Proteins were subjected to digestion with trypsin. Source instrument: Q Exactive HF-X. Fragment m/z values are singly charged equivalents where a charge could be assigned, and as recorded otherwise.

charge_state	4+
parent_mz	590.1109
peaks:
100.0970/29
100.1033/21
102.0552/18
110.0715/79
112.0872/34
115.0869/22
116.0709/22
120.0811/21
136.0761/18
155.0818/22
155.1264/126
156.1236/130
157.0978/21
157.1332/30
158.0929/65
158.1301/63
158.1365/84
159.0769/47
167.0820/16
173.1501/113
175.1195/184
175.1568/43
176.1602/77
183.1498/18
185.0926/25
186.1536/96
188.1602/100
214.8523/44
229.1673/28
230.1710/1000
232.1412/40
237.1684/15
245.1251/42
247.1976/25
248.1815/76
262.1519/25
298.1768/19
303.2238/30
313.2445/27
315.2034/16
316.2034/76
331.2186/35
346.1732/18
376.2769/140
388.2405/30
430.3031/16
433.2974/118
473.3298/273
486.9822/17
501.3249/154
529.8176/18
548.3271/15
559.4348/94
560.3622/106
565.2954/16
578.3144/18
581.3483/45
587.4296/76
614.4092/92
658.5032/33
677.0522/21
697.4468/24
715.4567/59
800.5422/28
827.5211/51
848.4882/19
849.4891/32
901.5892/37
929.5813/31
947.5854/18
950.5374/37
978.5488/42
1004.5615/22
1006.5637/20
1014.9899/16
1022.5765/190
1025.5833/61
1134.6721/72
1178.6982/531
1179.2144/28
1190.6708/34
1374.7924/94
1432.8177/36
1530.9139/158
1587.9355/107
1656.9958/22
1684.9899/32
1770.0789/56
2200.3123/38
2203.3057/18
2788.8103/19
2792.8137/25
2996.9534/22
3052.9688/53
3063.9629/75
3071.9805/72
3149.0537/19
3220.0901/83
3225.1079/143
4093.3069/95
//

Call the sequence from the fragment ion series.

For precursor m/z 590.1109 and charge 4+: neutral mass 2356.414 Da.

Reading the y ions from the C-terminus, with water plus a proton (19.018) as the start:
y1 376.2769: +357.2591 = K(+229.16)
y2 473.3298: +97.0529 = P
y3 560.3622: +87.0324 = S
y 827.5211: +267.1589 = a stretch that the mass alone does not identify
From the last y ion to the intact peptide (MH+): 1529.90 = a stretch that the mass alone does not identify

b fragments, read from the N-terminus, starting with one proton (1.007):
b1 587.4296: +586.4223 = K(+229.16) with the terminal +229.16
b3 800.5422: +213.1126 = perhaps G + R, or N + V (order unknown)
b4 929.5813: +129.0391 = E
b 1530.9139: +601.3326 = a stretch that the mass alone does not identify
b 1587.9355: +57.0216 = G
b 1684.9899: +97.0544 = P

Given the precursor mass, the b ion at 1684.9899 and the y ion at 560.3622 break bonds that are 113.08 apart: L/I

From these steps alone: (tmt)-K(tmt)(213.1126 Da)E(601.3326 Da)GPLSPK(tmt). I and L are not distinguished.

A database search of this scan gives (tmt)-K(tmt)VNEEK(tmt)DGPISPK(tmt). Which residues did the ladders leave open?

213.1126: VN, 213.111 by calculation
601.3326: EK(tmt)D, 601.327 by calculation
The whole peptide comes to 2356.414 Da, against 2356.414 measured.

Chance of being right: 99%
Peak assignments: {"y1+": 376.2769, "y2+": 473.3298, "y2++": 237.1684, "y3+": 560.3622, "y6+": 827.5211, "b1+": 587.4296, "b3+": 800.5422, "b4+": 929.5813, "b5++": 529.8176, "b7+": 1530.9139, "b8+": 1587.9355, "b9+": 1684.9899, "a1+": 559.4348, "a2+": 658.5032, "a4+": 901.5892, "a9+": 1656.9958, "precursor++": 1179.2144, "imm(E)": 102.0552, "cleaved tag": 230.1710}